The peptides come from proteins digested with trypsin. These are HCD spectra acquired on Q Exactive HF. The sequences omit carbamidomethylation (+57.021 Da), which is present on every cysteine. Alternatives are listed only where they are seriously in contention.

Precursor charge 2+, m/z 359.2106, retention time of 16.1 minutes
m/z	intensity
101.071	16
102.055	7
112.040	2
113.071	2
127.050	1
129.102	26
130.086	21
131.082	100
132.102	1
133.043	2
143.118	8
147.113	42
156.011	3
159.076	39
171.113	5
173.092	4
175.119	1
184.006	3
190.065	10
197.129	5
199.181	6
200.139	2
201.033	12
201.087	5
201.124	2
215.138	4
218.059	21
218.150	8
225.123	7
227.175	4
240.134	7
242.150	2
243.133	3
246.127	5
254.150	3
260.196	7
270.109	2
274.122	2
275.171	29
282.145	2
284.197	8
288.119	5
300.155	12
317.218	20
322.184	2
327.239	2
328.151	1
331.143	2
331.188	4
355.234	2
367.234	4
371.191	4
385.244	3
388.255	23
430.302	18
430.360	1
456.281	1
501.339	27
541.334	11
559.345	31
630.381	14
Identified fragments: {"102.06": "E immonium", "129.10": "y1-H2O", "130.09": "y1-NH3", "131.08": "a2", "143.12": "int LG-CO", "147.11": "y1", "159.08": "b2", "171.11": "int LG", "173.09": "int AE-CO", "201.09": "int AE", "215.14": "int EL-CO", "225.12": "int EL-H2O", "243.13": "int EL", "260.20": "y2", "270.11": "b3-H2O", "282.15": "int ELG-H2O", "284.20": "int LGI", "288.12": "b3", "300.16": "int ELG", "317.22": "y3", "371.19": "int AELG", "430.30": "y4", "541.33": "y5-H2O", "559.35": "y5", "630.38": "y6"}
Proposed sequence: SAELGIK, probability 99%
Modifications: none; Formula: C31H56N8O11; Precursor mass error: -0.3 ppm; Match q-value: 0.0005; Order taken from the database: none